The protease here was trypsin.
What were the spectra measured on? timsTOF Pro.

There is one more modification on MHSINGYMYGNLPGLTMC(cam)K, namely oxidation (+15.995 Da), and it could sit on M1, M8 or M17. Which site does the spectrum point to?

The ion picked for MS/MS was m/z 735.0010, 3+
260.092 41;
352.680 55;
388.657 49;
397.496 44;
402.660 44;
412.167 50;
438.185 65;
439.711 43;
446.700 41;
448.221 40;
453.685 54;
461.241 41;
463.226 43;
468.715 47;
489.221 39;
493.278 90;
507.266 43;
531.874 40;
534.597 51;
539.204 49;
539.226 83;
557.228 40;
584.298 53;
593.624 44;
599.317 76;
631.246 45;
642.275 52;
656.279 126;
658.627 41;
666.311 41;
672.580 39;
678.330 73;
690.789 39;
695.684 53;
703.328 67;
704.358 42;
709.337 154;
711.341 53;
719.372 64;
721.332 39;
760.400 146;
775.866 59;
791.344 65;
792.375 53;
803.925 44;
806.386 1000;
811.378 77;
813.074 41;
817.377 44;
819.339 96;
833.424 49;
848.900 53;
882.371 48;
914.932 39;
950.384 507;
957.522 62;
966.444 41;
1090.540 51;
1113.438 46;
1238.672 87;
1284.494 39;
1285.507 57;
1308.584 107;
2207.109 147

With the modification on M1 there is a fit to b6 at 656.279 and b7 at 819.339; with it on M8 there is not. Judged by y6 at 709.337, y7 at 806.386 and b8 at 950.384, the fit is to M1 and not to M17. Modification site M1, peptide M(ox)HSINGYMYGNLPGLTMC(cam)K.

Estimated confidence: very high
Assigned peaks: y3 at 438.185, internal INGY at 448.221, y4 at 539.226, b9++ at 557.228, b6 at 656.279, b12-NH3++ at 690.789, y6 at 709.337, a7 at 791.344, y7 at 806.386, b7 at 819.339, b8 at 950.384, y10 at 1090.540, b9 at 1113.438, b11 at 1284.494, b11 isotope at 1285.507